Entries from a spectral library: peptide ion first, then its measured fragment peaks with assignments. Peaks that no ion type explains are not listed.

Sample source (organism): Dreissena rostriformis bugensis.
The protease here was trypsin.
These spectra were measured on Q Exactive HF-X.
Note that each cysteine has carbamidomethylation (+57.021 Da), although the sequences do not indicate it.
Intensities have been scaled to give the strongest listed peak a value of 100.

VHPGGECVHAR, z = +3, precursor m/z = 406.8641
102.056	7 <imm E>
110.072	100 <imm H>
133.044	7 <imm C(cam)>
155.082	21 <internal-PG>
175.120	27 <y1>
209.140	31 <a2>
237.135	70 <b2>
246.157	17 <y2>
341.147	12 <internal-PGGE>
366.188	7 <y3-NH3>
383.216	27 <y3>
443.205	20 <y8 2+>
482.280	10 <y4>
491.729	28 <y9 2+>
642.316	21 <y5>
828.379	17 <y7>
885.401	85 <y8>
Confidence: 99%